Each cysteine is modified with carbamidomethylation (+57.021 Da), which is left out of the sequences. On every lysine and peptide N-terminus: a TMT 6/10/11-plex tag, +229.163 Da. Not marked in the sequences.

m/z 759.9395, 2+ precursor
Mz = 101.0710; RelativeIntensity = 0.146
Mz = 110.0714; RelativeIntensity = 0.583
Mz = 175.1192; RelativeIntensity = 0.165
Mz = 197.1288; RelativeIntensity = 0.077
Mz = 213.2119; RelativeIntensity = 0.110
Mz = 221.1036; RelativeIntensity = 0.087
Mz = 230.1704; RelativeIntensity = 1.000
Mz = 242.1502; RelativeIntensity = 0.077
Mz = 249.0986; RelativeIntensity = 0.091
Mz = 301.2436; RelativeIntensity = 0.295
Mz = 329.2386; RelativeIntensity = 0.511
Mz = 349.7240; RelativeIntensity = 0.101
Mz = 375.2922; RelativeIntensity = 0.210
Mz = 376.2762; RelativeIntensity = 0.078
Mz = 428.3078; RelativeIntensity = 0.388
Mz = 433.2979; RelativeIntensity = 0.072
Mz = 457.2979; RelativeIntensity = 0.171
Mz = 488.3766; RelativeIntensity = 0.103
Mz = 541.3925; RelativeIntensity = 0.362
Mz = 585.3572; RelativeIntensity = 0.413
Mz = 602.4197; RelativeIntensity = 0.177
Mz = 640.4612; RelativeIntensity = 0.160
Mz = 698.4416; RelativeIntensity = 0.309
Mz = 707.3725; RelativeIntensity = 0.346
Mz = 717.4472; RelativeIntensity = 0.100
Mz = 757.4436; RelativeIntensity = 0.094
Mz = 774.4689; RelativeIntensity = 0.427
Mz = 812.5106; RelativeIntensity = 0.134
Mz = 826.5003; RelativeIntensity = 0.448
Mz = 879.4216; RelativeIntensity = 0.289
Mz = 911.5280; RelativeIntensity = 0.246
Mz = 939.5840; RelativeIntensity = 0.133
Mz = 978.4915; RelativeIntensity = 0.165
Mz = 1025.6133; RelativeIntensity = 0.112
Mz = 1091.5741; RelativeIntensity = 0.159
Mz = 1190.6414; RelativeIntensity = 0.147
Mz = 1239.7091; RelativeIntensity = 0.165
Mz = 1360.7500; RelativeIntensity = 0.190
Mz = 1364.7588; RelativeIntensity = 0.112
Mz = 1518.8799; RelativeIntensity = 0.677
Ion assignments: intact tag = 230.1704, parent = 1518.8799, b1 = 329.2386, b2 = 428.3078, b3 = 541.3925, y5 = 707.3725, a1 = 301.2436, y7 = 879.4216, y8 = 978.4915, b4 = 640.4612, y9 = 1091.5741, y10 = 1190.6414, b6 = 812.5106, y1 = 376.2762, y2 = 433.2979
Proposed peptide: VVLVGDGGCGK (confidence 0.99)
Mods: only the fixed ones; Molecular formula: C60[13C]8H117N15[15N]2O19S; Error: +0.2 ppm; Bonds covered: 7 of 10; Protein match: Rho-related GTP-binding protein RhoD (RHOD, O00212); Precursor neutral mass: 1517.864 Da

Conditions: Sampled organism(s): Homo sapiens. The peptides come from proteins digested with trypsin. Acquired on Q Exactive HF-X. Fragment peaks have been charge-reduced to 1+ wherever their charge could be determined.